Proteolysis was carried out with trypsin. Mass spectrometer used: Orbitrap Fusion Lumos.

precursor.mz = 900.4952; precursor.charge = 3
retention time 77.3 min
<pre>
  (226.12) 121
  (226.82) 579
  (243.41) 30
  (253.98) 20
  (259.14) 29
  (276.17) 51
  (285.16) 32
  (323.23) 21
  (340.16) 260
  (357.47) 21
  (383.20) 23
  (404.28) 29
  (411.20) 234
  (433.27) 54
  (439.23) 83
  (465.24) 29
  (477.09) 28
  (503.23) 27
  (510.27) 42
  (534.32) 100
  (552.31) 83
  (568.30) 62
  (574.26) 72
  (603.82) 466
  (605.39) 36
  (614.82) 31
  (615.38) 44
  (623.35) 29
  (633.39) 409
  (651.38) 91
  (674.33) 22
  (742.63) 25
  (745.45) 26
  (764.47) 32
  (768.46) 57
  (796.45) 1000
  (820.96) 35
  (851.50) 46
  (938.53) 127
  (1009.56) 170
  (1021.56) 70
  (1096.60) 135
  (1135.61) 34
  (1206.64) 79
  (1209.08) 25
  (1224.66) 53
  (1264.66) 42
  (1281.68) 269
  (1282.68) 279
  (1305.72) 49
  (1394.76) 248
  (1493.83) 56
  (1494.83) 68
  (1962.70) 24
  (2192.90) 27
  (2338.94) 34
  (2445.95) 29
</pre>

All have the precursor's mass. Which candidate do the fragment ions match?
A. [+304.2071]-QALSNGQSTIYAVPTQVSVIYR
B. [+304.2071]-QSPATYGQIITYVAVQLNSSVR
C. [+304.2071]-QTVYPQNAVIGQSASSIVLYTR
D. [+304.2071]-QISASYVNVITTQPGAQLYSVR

Option C. The counts of b and y ions that match are 1 for A, 1 for B, 21 for C and 2 for D.

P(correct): 99%
Fragment annotation:
b4+: 796.45
y11-H2O++: 603.82
b3+: 633.39
y12+ 13C: 1282.68
y12+: 1281.68
internal PQN: 340.16
y13+: 1394.76
internal PQNA: 411.20
y9+: 1009.56
y10+: 1096.60
y8+: 938.53
internal PQ: 226.12
b2+: 534.32
y5+: 651.38
y3+: 439.23
y4+: 552.31
b8+: 1206.64
b6+: 1021.56
y14+ 13C: 1494.83
a4+: 768.46
y14+: 1493.83
b1+: 433.27
y11+: 1224.66
y2+: 276.17
b9+: 1305.72
y7+: 851.50
b3-H2O+: 615.38
y12-NH3+: 1264.66
internal PQNAV: 510.27
a3+: 605.39
b7+: 1135.61
y6+: 764.47
internal NAV: 285.16
internal PQNAVI: 623.35
y2-NH3+: 259.14
internal YPQN: 503.23